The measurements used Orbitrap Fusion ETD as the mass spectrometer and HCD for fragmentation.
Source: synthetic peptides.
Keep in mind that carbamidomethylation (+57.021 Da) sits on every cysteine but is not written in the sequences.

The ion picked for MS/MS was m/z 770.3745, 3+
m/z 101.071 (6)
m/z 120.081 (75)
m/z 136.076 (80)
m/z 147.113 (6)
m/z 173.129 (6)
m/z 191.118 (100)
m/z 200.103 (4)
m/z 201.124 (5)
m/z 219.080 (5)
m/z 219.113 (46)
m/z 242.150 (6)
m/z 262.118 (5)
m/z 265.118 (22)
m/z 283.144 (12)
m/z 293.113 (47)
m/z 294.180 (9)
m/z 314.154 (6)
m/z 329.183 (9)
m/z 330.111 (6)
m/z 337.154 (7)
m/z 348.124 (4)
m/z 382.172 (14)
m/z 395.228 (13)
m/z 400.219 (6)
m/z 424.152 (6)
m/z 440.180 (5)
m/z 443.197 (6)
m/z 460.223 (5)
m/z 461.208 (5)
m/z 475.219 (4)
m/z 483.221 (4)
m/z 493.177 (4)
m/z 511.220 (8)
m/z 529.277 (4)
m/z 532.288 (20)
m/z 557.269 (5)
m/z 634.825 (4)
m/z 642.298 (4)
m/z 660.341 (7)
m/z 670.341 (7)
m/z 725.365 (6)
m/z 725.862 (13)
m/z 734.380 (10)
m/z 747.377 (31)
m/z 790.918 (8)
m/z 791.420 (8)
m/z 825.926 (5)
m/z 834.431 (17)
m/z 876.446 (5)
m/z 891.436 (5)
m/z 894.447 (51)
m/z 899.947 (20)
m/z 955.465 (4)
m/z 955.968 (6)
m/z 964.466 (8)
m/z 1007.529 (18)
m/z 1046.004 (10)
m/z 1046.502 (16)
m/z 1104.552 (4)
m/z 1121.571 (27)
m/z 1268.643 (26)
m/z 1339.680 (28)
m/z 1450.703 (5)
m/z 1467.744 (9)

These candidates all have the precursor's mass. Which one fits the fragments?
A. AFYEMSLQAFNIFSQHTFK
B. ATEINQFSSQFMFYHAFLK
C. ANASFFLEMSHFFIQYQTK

It's A: AFYEMSLQAFNIFSQHTFK.

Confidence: very strong, 99%
Fragment matches:
| m/z | ion |
|---|---|
| 101.071 | imm. Q |
| 120.081 | imm. F |
| 136.076 | imm. Y |
| 147.113 | y1 |
| 173.129 | int. SL-CO |
| 191.118 | a2 |
| 200.103 | int. QA |
| 201.124 | int. SL |
| 219.080 | int. MS |
| 219.113 | b2 |
| 242.150 | int. LQ |
| 262.118 | int. FN |
| 265.118 | int. YE-CO |
| 293.113 | int. YE |
| 294.180 | y2 |
| 329.183 | int. SLQ |
| 330.111 | int. EMS-H2O |
| 348.124 | int. EMS |
| 382.172 | b3 |
| 395.228 | y3 |
| 400.219 | int. SLQA |
| 424.152 | int. YEM |
| 440.180 | int. FYE |
| 460.223 | int. MSLQ |
| 461.208 | int. EMSL |
| 483.221 | a4 |
| 511.220 | b4 |
| 532.288 | y4 |
| 634.825 | y10(2+) |
| 660.341 | y5 |
| 670.341 | y11(2+) |
| 725.365 | y12-H2O(2+) |
| 725.862 | y12-NH3(2+) |
| 734.380 | y12(2+) |
| 747.377 | y6 |
| 790.918 | y13(2+) |
| 791.420 | y13(2+) M+1 |
| 825.926 | y14-NH3(2+) |
| 834.431 | y14(2+) |
| 891.436 | y15-NH3(2+) |
| 894.447 | y7 |
| 899.947 | y15(2+) |
| 955.465 | y16-H2O(2+) |
| 955.968 | y16-NH3(2+) |
| 964.466 | y16(2+) |
| 1007.529 | y8 |
| 1046.004 | y17(2+) |
| 1046.502 | y17(2+) M+1 |
| 1104.552 | y9-NH3 |
| 1121.571 | y9 |
| 1268.643 | y10 |
| 1339.680 | y11 |
| 1450.703 | y12-NH3 |
| 1467.744 | y12 |